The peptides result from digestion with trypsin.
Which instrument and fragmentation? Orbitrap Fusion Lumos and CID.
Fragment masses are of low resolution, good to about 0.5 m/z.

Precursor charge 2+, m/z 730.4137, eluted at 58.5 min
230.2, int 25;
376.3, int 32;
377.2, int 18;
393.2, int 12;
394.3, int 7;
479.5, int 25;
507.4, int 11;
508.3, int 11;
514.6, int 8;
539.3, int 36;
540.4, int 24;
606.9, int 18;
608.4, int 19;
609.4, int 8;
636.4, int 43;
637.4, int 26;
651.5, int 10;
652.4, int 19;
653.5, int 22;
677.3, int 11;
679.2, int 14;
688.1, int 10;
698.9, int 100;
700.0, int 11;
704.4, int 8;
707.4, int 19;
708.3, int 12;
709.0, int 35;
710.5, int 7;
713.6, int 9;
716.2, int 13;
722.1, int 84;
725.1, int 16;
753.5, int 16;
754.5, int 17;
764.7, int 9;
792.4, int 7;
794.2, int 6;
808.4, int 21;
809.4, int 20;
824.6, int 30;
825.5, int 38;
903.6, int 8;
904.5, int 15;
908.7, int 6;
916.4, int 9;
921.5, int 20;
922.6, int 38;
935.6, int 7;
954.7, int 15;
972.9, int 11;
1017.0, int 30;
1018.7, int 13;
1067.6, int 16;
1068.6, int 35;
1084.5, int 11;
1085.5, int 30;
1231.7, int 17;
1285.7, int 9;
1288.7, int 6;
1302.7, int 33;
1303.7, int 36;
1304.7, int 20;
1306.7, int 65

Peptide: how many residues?
Its length is 8 residues.

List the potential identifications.
[+229.1629]-YNEATLYK[+229.1629] - 99%

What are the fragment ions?
376.3	y1
393.2	b1
507.4	b2
539.3	y2
608.4	a3
636.4	b3
652.4	y3
707.4	b4
753.5	y4
808.4	b5
824.6	y5
903.6	b6-H2O
904.5	b6-NH3
921.5	b6
935.6	y6-H2O
1067.6	y7
1084.5	b7